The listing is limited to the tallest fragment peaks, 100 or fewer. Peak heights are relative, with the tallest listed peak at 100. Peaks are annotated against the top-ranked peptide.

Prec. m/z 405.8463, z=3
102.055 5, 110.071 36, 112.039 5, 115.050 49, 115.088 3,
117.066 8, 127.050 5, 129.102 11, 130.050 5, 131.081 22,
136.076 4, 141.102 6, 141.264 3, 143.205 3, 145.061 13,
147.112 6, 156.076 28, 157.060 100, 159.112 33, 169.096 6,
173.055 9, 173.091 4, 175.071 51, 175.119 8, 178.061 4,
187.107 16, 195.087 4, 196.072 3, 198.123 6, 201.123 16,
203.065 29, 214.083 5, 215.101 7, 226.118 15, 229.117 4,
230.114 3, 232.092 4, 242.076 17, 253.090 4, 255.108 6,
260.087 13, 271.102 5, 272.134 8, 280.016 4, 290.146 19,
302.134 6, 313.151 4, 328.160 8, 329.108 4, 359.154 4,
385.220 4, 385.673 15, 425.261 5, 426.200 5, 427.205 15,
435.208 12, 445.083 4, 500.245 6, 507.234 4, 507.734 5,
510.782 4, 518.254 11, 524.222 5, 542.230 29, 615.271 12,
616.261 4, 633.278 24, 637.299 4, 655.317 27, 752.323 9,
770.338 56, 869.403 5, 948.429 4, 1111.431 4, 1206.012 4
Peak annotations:
156.076 → y1 +H
271.102 → y2 +D
427.205 → y3 +R
542.230 → y4 +D
655.317 → y5 +I
328.160 → y5^2+
770.338 → y6 +D
385.673 → y6^2+
869.403 → y7 +V
435.208 → y7^2+
507.234 → y9^2+ +GS
203.065 → b2 +SD
260.087 → b3 +G
253.090 → y2-H2O
127.050 → y2-H2O^2+
524.222 → y4-H2O
637.299 → y5-H2O
752.323 → y6-H2O
426.200 → y7-H2O^2+
242.076 → b3-H2O
329.108 → b4-H2O
175.071 → a2
232.092 → a3
117.066 → int(GS-CO)
145.061 → int(GS)
159.112 → int(SV-CO)
169.096 → int(SV-H2O)
173.055 → int(DG)
187.107 → int(SV)
201.123 → int(DI-CO)
215.101 → int(VD)
229.117 → int(DI)
272.134 → int(DR)
302.134 → int(SVD)
359.154 → int(DGSV)
385.220 → int(IDR)
500.245 → int(DIDR)
110.071 → imm(H)
507.734 → y9^2+ M+1
Proposed peptide: SDGSVDIDRDH
How sure: high
Modified residues: none | Theoretical neutral mass: 1214.5164 Da | Bond coverage: 9 of 10 | Stretches of unproven order: S1-D2

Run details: The digest was prepared with trypsin. Instrument: Q Exactive; fragmentation: HCD.